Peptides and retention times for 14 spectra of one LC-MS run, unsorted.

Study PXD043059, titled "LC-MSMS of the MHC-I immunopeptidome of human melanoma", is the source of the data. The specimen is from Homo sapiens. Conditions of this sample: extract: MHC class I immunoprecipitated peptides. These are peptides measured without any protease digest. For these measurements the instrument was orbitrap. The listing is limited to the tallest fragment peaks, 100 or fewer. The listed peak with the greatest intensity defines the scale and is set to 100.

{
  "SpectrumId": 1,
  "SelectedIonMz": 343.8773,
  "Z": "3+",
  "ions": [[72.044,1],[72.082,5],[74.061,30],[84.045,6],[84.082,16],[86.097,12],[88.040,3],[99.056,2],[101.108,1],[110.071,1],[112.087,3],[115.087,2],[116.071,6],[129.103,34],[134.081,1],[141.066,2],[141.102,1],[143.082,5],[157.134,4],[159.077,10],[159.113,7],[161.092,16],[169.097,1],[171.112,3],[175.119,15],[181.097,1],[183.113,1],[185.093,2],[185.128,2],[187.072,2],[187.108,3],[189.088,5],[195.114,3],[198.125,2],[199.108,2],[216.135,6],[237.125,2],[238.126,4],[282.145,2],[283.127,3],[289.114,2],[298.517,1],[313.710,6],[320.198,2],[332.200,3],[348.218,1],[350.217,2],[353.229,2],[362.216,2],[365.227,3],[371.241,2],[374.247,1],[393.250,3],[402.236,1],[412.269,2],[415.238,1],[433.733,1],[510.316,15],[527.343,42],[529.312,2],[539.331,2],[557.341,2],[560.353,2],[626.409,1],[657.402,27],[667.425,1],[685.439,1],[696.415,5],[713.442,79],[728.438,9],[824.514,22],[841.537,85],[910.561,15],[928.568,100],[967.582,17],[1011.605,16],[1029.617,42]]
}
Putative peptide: TSKSVPVRR
Probability: 0.99
Peaks accounted for: 928.57: y8, 841.54: y7, 713.44: y6, 1029.62: precursor, 527.34: y4, 74.06: a1, 824.51: y7-NH3, 84.08: K-NH3 immonium, 161.09: a2, 175.12: y1, 510.32: y4-NH3, 910.56: y8-H2O, 159.11: internal SV-CO, 216.14: internal SK, 313.71: y5++, 189.09: b2, 72.08: V immonium, 696.42: y6-NH3, 112.09: R-NH3 immonium, 187.11: internal SV, 412.27: y7-H2O++, 198.13: internal SK-H2O, 353.23: internal PVR, 169.10: internal SV-H2O, 348.22: y6-H2O++, 626.41: y5, 101.11: K immonium, 402.24: internal SKSV
RT: 14.6 min

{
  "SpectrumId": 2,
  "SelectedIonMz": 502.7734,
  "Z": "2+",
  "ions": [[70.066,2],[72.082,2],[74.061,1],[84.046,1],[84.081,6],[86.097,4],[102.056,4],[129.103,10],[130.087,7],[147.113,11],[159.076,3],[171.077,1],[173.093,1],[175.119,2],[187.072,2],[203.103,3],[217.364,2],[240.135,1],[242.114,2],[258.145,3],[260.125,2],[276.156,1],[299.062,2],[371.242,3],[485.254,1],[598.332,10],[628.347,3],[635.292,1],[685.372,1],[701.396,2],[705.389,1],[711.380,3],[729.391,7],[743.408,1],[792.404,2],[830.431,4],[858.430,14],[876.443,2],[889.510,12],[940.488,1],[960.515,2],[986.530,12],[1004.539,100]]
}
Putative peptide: DAIRTATEK
Probability: 0.99
Peaks accounted for: 1004.54: precursor, 858.43: b8, 889.51: y8, 147.11: y1, 129.10: y1-H2O, 130.09: y1-NH3, 729.39: b7, 84.08: K-NH3 immonium, 86.10: L/I immonium, 102.06: E immonium, 711.38: b7-H2O, 159.08: a2, 258.15: y2-H2O, 371.24: internal IRT, 628.35: b6, 187.07: b2, 701.40: a7, 276.16: y2, 74.06: T immonium, 705.39: y6, 84.05: E-H2O immonium
RT: 21.0 min

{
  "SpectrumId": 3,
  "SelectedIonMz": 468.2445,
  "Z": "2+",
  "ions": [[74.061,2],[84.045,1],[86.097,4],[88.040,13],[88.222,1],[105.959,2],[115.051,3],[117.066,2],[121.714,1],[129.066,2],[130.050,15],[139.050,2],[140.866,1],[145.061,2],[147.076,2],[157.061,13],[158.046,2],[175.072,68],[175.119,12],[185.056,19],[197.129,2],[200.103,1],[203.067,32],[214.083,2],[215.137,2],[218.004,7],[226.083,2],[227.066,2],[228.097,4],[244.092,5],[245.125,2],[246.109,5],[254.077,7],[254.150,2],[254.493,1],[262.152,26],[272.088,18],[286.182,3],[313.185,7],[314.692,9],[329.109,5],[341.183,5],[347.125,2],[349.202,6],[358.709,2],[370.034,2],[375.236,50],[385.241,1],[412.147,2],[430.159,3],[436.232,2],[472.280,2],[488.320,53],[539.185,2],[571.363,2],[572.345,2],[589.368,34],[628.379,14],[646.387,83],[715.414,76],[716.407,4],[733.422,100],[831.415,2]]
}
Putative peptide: DSSGTLISR
Probability: 0.99
Peaks accounted for: 733.42: y7, 646.39: y6, 715.41: y7-H2O, 175.07: a2, 488.32: y4, 375.24: y3, 589.37: y5, 203.07: b2, 262.15: y2, 185.06: b2-H2O, 272.09: b3-H2O, 628.38: y6-H2O, 88.04: a1, 175.12: y1, 314.69: y6-H2O++, 246.11: internal SGT, 329.11: b4-H2O, 228.10: internal SGT-H2O, 86.10: L/I immonium, 430.16: b5-H2O, 286.18: y5-H2O++, 145.06: internal SG, 197.13: internal TL-H2O, 572.35: y5-NH3, 74.06: T immonium, 245.13: y2-NH3, 571.36: y5-H2O, 215.14: internal TL, 347.13: b4, 117.07: internal SG-CO
RT: 36.9 min

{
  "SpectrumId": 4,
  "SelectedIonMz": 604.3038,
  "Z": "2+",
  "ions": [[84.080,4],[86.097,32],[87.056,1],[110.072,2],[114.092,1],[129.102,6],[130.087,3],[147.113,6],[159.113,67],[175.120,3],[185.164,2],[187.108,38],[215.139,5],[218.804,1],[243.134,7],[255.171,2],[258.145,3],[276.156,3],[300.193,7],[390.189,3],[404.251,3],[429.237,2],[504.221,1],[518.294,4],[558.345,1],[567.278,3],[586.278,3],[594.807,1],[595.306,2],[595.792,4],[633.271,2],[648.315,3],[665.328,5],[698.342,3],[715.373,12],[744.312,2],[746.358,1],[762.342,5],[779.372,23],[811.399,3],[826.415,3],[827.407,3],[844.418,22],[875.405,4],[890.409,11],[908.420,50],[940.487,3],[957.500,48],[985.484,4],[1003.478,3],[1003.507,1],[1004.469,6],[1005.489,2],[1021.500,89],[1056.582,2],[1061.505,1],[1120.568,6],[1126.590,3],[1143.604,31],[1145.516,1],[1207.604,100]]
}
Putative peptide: SVIENM(+15.99)NKEK
Probability: 0.99
Peaks accounted for: 1207.60: precursor, 1021.50: y8, 159.11: a2, 908.42: y7, 957.50: y8-CH4SO, 187.11: b2, 86.10: L/I immonium, 779.37: y6, 844.42: y7-CH4SO, 715.37: y6-CH4SO, 890.41: y7-H2O, 243.13: internal IE, 300.19: b3, 147.11: y1, 1120.57: y9, 129.10: y1-H2O, 1004.47: y8-NH3, 665.33: y5, 762.34: y6-NH3, 215.14: internal IE-CO, 518.29: y4, 84.08: K-NH3 immonium, 595.79: precursor-NH3++, 276.16: y2, 130.09: y1-NH3, 390.19: y6++, 1003.48: y8-H2O, 404.25: y3, 258.15: y2-H2O, 595.31: precursor-H2O++, 429.24: b4, 87.06: N immonium, 1061.51: b9, 504.22: internal NM(+15.99)NK
RT: 17.1 min

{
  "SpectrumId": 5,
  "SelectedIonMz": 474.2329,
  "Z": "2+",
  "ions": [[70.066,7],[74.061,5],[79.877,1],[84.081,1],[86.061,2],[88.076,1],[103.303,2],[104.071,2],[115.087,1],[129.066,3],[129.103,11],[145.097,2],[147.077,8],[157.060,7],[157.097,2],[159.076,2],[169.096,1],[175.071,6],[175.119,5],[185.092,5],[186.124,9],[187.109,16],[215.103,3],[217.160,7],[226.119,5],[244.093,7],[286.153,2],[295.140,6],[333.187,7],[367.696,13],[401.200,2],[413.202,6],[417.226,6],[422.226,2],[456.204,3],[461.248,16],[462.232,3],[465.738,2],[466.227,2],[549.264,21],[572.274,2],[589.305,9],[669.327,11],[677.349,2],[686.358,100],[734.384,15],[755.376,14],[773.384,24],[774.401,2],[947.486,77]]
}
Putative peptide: SSSPQQGTR
Probability: 0.99
Peaks accounted for: 686.36: y6, 773.38: y7, 461.25: y4, 755.38: y7-H2O, 669.33: y6-NH3, 589.31: y5, 147.08: a2, 244.09: b3-H2O, 70.07: P immonium, 157.06: b2-H2O, 333.19: y3, 175.07: b2, 185.09: internal SP, 175.12: y1, 226.12: internal PQ, 74.06: T immonium, 572.27: y5-NH3, 159.08: internal GT, 157.10: internal SP-CO, 286.15: y5-H2O++
RT: 4.6 min

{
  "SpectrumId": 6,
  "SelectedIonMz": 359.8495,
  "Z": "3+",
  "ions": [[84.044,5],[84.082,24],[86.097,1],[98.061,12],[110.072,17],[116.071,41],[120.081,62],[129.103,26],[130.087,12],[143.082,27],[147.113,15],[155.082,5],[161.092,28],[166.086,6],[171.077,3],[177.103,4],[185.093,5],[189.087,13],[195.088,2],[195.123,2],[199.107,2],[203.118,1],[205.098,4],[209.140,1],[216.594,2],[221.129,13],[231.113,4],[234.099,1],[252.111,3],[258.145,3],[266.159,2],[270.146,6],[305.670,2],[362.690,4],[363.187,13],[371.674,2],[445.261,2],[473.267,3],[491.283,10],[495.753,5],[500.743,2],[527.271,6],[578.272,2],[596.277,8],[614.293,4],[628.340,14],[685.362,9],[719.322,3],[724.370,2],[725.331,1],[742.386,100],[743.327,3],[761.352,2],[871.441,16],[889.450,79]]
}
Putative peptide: STFGGHKSEK
Probability: 0.99
Peaks accounted for: 742.39: y7, 889.45: y8, 120.08: F immonium, 161.09: a2, 129.10: y1-H2O, 84.08: K-NH3 immonium, 110.07: H immonium, 871.44: y8-H2O, 147.11: y1, 628.34: y5, 189.09: b2, 363.19: y3, 130.09: y1-NH3, 491.28: y4, 685.36: y6, 495.75: y9++, 84.04: E-H2O immonium, 362.69: y7-H2O++, 205.10: internal FG, 177.10: internal FG-CO, 473.27: y4-H2O, 258.15: y2-H2O, 171.08: b2-H2O, 252.11: internal GGH, 195.09: internal GH, 724.37: y7-H2O, 305.67: y5-H2O++, 266.16: internal HK
RT: 2.5 min

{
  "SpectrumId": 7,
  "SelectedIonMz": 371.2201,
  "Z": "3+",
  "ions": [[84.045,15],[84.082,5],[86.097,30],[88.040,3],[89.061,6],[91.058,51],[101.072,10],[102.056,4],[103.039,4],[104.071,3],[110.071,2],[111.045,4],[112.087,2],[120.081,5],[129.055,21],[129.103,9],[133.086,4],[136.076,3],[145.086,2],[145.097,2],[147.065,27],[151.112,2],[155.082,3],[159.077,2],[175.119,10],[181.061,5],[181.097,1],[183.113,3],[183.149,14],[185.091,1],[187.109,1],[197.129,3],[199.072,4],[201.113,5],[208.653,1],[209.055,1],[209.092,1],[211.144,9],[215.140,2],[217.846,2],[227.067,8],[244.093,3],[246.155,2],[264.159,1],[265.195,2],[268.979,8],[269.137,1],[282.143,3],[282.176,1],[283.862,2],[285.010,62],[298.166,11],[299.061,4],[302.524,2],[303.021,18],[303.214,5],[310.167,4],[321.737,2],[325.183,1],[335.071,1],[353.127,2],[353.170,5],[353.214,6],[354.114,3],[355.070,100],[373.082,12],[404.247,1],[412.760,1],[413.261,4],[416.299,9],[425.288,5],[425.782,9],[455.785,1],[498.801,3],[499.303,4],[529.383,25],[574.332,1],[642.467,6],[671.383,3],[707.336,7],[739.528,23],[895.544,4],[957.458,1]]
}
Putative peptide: EDQPIIIKR
Probability: 0.99
Peaks accounted for: 86.10: L/I immonium, 529.38: y4, 84.05: E-H2O immonium, 175.12: y1, 101.07: Q immonium, 425.78: y7-NH3++, 416.30: y3, 227.07: b2-H2O, 642.47: y5, 84.08: K-NH3 immonium, 303.21: y2, 102.06: a1, 88.04: D immonium, 265.20: y4++, 321.74: y5++, 112.09: R-NH3 immonium, 208.65: y3++
RT: 41.2 min

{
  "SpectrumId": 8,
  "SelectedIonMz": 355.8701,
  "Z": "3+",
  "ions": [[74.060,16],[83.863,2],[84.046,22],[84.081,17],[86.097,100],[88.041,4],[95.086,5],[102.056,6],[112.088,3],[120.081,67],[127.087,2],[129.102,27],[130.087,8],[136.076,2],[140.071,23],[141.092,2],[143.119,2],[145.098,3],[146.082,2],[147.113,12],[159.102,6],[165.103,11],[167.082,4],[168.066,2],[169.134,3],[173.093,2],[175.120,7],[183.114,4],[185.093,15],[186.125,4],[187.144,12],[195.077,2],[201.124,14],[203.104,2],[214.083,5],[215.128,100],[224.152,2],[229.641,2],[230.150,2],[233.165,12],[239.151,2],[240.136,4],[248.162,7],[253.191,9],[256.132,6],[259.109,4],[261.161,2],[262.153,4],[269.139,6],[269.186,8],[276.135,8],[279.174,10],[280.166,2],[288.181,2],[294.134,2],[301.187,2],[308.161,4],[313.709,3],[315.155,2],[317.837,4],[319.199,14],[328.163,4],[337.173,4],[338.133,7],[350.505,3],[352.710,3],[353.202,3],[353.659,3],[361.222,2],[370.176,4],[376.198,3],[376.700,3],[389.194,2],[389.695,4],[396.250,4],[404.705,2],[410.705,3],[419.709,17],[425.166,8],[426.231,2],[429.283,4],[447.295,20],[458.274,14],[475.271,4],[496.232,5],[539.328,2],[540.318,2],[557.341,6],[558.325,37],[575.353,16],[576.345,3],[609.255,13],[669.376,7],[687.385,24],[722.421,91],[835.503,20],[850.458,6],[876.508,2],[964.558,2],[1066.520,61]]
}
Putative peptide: ETLFQKATK
Probability: 0.99
Peaks accounted for: 86.10: L/I immonium, 722.42: y6, 120.08: F immonium, 558.33: y5-NH3, 129.10: y1-H2O, 84.05: E-H2O immonium, 447.30: y4, 835.50: y7, 84.08: K-NH3 immonium, 575.35: y5, 74.06: y1++, 319.20: y3, 147.11: y1, 233.17: internal LF-CO, 279.17: y5-H2O++, 276.14: internal FQ, 130.09: y1-NH3, 248.16: y2, 102.06: a1, 557.34: y5-H2O, 475.27: internal FQKA, 429.28: y4-H2O, 145.10: internal AT-CO, 352.71: y6-H2O++, 353.20: y6-NH3++, 173.09: internal AT, 301.19: y3-H2O, 288.18: y5++, 203.10: a2, 230.15: y2-H2O, 261.16: internal LF, 224.15: y4++
RT: 38.7 min

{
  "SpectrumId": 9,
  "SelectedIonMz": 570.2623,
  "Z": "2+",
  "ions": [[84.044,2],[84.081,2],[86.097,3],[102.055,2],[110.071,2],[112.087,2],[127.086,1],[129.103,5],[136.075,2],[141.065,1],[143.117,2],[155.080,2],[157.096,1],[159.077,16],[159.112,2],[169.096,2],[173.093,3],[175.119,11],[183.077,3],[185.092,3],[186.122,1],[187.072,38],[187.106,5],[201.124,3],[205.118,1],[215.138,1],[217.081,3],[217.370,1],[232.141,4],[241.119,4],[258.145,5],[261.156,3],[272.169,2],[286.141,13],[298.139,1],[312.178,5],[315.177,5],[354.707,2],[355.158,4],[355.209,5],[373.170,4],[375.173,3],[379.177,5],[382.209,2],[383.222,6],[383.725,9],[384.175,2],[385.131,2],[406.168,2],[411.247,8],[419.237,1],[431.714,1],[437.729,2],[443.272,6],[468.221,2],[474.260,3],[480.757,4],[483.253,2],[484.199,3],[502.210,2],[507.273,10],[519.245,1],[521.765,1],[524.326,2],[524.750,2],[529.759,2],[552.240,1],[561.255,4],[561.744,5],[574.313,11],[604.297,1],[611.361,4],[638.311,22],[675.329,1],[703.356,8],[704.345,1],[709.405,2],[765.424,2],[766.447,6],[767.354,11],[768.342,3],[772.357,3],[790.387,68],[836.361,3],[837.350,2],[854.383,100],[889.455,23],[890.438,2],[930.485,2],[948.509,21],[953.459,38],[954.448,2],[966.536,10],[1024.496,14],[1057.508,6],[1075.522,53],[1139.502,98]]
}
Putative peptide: DAVSEMKM(+15.99)GR
Probability: 0.99
Peaks accounted for: 854.38: y7, 790.39: y7-CH4SO, 187.07: b2, 953.46: y8, 889.46: y8-CH4SO, 638.31: y5, 159.08: a2, 1024.50: y9, 286.14: b3, 574.31: y5-CH4SO, 767.35: y6, 175.12: y1, 507.27: y4, 703.36: y6-CH4SO, 443.27: y4-CH4SO, 187.11: internal VS, 258.15: a3, 379.18: y3, 561.74: precursor-NH3++, 315.18: y3-CH4SO, 561.26: precursor-H2O++, 232.14: y2, 355.16: b4-H2O, 373.17: b4, 375.17: y6-H2O++, 484.20: b5-H2O, 217.08: internal SE, 84.08: K-NH3 immonium, 468.22: y8-H2O++, 159.11: internal VS-CO, 84.04: E-H2O immonium, 112.09: R-NH3 immonium, 502.21: b5, 837.35: y7-NH3, 169.10: internal VS-H2O, 102.06: E immonium
RT: 29.7 min

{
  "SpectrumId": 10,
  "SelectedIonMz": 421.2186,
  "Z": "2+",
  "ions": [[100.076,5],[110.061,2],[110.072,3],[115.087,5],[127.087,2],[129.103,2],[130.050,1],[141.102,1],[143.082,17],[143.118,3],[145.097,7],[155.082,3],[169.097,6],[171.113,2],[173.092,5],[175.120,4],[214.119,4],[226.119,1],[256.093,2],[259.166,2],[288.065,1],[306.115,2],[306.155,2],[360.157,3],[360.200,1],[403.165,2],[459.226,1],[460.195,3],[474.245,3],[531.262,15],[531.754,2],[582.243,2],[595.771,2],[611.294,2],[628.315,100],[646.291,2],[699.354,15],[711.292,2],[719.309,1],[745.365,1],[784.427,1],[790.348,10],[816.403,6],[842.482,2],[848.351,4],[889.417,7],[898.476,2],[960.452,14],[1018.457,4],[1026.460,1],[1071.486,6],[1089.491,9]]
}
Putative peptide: AAAPGNGQR
Probability: 0.99
Peaks accounted for: 628.32: y6, 143.08: b2, 531.26: y5, 699.35: y7, 169.10: internal AP, 115.09: a2, 214.12: b3, 175.12: y1, 155.08: internal PG, 474.25: y4, 127.09: internal PG-CO, 611.29: y6-NH3, 226.12: internal APG, 360.20: y3, 141.10: internal AP-CO
RT: 12.0 min

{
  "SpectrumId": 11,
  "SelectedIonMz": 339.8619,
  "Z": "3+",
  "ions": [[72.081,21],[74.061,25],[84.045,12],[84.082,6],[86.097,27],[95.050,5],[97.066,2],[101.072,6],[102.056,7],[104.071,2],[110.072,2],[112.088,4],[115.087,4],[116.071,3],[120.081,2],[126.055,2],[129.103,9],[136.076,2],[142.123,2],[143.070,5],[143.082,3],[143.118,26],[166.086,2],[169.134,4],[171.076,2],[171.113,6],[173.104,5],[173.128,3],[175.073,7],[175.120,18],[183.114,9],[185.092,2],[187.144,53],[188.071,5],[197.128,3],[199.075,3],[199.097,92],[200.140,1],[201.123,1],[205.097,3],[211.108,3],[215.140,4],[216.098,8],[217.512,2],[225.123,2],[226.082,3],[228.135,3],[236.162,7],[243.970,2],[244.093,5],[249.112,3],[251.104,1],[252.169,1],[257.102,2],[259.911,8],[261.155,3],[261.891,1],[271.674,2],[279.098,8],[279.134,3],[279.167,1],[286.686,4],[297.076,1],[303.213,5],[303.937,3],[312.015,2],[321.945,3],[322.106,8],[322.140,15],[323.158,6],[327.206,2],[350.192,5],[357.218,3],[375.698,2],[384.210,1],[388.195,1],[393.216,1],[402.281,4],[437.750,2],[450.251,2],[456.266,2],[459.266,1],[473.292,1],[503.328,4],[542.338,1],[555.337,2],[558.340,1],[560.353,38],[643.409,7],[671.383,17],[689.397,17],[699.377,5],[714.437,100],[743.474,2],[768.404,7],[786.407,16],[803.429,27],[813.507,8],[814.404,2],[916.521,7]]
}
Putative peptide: TLNEGTVKR
Probability: 0.99
Peaks accounted for: 187.14: a2, 560.35: y5, 803.43: y7, 86.10: L/I immonium, 74.06: a1, 72.08: V immonium, 175.12: y1, 689.40: y6, 671.38: y6-H2O, 786.41: y7-NH3, 84.05: E-H2O immonium, 916.52: y8, 102.06: E immonium, 84.08: K-NH3 immonium, 303.21: y2, 402.28: y3, 215.14: b2, 112.09: R-NH3 immonium, 503.33: y4, 197.13: b2-H2O, 271.67: y5-H2O++, 450.25: y8-NH3++, 542.34: y5-H2O, 252.17: y4++, 393.22: y7-H2O++
RT: 21.0 min

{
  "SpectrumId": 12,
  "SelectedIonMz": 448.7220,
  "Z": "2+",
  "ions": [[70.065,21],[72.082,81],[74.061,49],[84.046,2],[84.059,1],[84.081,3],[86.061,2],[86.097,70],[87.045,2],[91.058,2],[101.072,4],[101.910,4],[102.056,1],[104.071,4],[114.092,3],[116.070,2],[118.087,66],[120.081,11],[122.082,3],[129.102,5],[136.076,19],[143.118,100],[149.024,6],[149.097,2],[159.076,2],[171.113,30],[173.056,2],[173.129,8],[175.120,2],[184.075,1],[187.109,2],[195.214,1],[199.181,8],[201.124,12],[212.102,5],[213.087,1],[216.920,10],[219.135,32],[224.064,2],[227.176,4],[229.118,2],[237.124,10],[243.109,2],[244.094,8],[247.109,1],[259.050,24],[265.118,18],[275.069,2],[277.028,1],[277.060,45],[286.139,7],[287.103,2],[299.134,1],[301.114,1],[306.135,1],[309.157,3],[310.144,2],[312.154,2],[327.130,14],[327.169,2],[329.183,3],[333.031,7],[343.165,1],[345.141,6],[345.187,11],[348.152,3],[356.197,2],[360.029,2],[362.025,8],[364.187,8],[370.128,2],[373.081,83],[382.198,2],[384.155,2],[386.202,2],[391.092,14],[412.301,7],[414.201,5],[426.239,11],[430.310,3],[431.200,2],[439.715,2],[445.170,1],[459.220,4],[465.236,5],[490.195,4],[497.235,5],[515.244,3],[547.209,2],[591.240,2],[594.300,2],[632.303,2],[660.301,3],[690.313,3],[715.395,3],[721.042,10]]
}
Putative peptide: GLDGATYTV
Probability: 0.99
Peaks accounted for: 143.12: a2, 72.08: V immonium, 86.10: L/I immonium, 118.09: y1, 74.06: T immonium, 219.14: y2, 171.11: b2, 136.08: Y immonium, 265.12: internal TY, 201.12: y2-H2O, 237.12: internal TY-CO, 364.19: y3-H2O, 244.09: internal DGA, 286.14: b3, 345.14: internal DGAT, 497.24: b6-H2O, 465.24: y4-H2O, 414.20: b5, 660.30: b7-H2O, 515.24: b6, 439.72: precursor-H2O++, 229.12: internal LD, 173.06: internal DG, 382.20: y3, 386.20: a5, 343.17: b4, 247.11: internal TY-H2O
RT: 59.1 min

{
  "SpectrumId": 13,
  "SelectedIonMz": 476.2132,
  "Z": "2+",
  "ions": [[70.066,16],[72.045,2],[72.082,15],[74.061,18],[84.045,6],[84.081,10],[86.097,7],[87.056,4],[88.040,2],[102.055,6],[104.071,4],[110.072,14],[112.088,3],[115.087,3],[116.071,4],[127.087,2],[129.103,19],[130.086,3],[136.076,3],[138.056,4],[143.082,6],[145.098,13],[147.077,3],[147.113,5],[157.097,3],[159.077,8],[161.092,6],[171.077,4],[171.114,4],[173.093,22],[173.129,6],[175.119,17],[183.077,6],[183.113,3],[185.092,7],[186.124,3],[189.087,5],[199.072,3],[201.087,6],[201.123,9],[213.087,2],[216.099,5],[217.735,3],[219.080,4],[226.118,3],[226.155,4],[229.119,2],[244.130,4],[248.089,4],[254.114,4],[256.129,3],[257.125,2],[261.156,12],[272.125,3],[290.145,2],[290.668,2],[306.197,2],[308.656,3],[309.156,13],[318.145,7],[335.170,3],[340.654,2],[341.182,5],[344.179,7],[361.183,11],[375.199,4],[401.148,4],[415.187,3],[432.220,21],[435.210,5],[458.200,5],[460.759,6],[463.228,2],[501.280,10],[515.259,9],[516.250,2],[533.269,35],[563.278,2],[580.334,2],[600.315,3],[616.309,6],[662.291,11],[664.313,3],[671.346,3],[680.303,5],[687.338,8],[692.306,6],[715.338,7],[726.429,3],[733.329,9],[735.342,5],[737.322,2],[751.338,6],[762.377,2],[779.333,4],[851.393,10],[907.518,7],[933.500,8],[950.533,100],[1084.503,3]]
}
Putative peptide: EAAM(+15.99)TAADR
Probability: 0.99
Peaks accounted for: 533.27: y5, 173.09: a2, 432.22: y4, 74.06: T immonium, 175.12: y1, 361.18: y3, 733.33: y7-H2O, 515.26: y5-H2O, 687.34: y7-CH4SO, 84.05: E-H2O immonium, 102.06: a1, 616.31: y6-CH4SO, 201.09: b2, 751.34: y7, 183.08: b2-H2O, 680.30: y6, 254.11: b3-H2O, 401.15: b4-H2O, 244.13: a3, 272.13: b3, 308.66: y6-CH4SO++, 112.09: R-NH3 immonium, 290.15: y2, 88.04: D immonium, 340.65: y6++
RT: 14.2 min

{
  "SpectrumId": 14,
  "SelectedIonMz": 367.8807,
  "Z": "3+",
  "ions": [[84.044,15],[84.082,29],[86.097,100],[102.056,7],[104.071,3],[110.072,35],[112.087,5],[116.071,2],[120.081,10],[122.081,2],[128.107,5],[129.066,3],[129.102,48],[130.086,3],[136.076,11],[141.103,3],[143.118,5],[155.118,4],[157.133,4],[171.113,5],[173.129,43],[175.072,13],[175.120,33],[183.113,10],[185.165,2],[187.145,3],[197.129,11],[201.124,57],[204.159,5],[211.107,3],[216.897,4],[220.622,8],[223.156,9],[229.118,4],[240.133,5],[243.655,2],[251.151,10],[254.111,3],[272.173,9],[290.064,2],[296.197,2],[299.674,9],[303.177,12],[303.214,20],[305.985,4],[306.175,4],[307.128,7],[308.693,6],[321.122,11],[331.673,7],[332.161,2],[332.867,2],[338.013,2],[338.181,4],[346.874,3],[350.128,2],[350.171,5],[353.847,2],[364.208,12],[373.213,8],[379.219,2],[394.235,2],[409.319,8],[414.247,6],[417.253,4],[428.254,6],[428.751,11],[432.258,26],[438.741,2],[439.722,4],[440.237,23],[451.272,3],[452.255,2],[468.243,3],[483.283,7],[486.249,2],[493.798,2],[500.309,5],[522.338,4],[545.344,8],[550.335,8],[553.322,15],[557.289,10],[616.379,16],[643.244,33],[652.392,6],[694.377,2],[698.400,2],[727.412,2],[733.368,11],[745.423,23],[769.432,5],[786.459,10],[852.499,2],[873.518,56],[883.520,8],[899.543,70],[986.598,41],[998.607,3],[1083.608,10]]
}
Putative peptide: DLKEALEKR
Probability: 0.99
Peaks accounted for: 86.10: L/I immonium, 201.12: a2, 873.52: y7, 986.60: y8, 175.12: y1, 84.08: K-NH3 immonium, 432.26: y3, 745.42: y6, 303.21: y2, 616.38: y5, 84.04: E-H2O immonium, 364.21: y6-H2O++, 428.75: y7-NH3++, 557.29: b5, 373.21: y6++, 545.34: y4, 102.06: E immonium, 428.25: y7-H2O++, 414.25: y3-H2O, 308.69: y5++, 112.09: R-NH3 immonium, 229.12: b2, 211.11: b2-H2O, 468.24: b4-H2O, 486.25: b4, 493.80: y8++, 727.41: y6-H2O
Probable co-eluting peptide: HISLVIHQR (3+, m/z 368.22): 251.15: b2, 303.18: y2, 338.18: b3, 440.24: y3, 550.34: b5, 553.32: y4, 652.39: y5
RT: 38.4 min